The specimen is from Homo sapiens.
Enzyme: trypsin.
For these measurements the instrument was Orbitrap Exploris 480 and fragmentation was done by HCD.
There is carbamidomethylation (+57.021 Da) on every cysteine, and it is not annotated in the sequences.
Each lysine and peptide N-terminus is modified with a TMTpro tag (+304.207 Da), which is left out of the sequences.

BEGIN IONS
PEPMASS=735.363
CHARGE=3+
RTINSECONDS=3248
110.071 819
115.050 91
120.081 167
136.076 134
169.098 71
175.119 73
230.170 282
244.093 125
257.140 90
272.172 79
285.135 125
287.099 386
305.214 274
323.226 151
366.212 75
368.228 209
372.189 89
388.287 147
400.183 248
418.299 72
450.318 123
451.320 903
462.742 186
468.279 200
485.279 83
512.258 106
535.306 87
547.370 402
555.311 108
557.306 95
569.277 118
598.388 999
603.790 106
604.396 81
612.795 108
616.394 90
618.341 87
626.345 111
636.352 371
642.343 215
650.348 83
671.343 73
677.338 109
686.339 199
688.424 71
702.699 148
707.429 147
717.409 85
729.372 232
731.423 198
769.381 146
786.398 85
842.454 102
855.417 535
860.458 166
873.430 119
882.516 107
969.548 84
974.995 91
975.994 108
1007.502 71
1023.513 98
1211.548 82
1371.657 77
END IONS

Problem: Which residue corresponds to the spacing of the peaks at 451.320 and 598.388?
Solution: The spacing of 147.068 matches phenylalanine (F), whose residue mass is 147.068.

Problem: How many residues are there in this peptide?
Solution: The peptide is 14 residues long.

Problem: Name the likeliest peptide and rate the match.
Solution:
  YSSSGS(+79.97)PANSFHFK (prob. 0.99)

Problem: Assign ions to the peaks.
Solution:
598.388 → y2
451.320 → y1
110.071 → imm. H
855.417 → b6-H3PO4
305.214 → tag ion
729.372 → b4
642.343 → b3
368.228 → y3^2
468.279 → b1
120.081 → imm. F
702.699 → precursor-H3PO4^3
136.076 → imm. Y
285.135 → int FH
626.345 → y8^2
555.311 → b2
882.516 → y4
1023.513 → b8-H3PO4
257.140 → int FH-CO
786.398 → b5
969.548 → y5
485.279 → y5^2
1371.657 → b11-H3PO4
169.098 → int PA